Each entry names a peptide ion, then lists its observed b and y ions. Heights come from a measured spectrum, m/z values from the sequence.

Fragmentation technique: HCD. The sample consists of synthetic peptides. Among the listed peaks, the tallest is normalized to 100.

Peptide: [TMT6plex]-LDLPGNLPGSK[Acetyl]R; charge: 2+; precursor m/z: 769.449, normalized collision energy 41
175.119	19	y1
343.254	15	b1
345.224	3	y2
432.257	1	y3
458.281	100	b2
489.278	1	y4
571.365	16	b3
586.331	14	y5
668.418	1	b4
682.393	2	b11(2+)
699.415	4	y6
725.440	4	b5
813.458	2	y7
839.482	8	b6
870.479	2	y8
952.567	2	b7
967.532	10	y9
1080.616	7	y10
1195.643	1	y11

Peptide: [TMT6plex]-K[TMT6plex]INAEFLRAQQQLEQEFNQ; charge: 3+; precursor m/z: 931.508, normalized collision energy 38
147.076	59	y1
261.119	53	y2
294.218	7	b1(2+)
350.760	6	b2(2+)
407.781	14	b3(2+)
408.188	9	y3
443.300	7	b4(2+)
507.821	24	b5(2+)
537.230	1	y4
581.355	19	b6(2+)
587.428	38	b1
637.897	12	b7(2+)
700.512	11	b2
715.948	22	b8(2+)
751.466	10	b9(2+)
814.555	7	b3
815.496	33	b10(2+)
879.525	34	b11(2+)
885.592	3	b4
943.554	83	b12(2+)
1000.096	45	b13(2+)
1014.635	13	b5
1064.618	100	b14(2+)
1128.647	47	b15(2+)
1161.703	5	b6
1193.168	49	b16(2+)
1266.702	3	b17(2+)
1274.787	4	b7
1323.724	4	b18(2+)

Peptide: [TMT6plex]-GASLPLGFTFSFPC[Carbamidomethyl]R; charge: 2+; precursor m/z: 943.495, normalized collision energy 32
175.119	11	y1
287.192	9	b1
358.229	16	b2
432.202	18	y3
445.261	49	b3
558.345	84	b4
579.271	4	y4
655.398	4	b5
664.826	3	y11(2+)
666.303	6	y5
768.482	11	b6
813.371	4	y6
825.503	10	b7
914.419	8	y7
972.572	12	b8
1061.487	6	y8
1073.619	6	b9
1118.509	16	y9
1220.688	5	b10
1231.593	6	y10
1307.720	8	b11
1328.646	100	y11
1441.730	8	y12
1454.788	11	b12
1528.762	13	y13
1599.799	5	y14
1711.872	4	b14

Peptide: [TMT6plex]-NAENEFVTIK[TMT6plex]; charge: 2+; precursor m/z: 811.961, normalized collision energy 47
344.213	100	b1
376.276	59	y1
415.250	53	b2
489.360	20	y2
544.293	54	b3
590.407	17	y3
658.336	49	b4
689.476	5	y4
787.378	58	b5
934.447	20	b6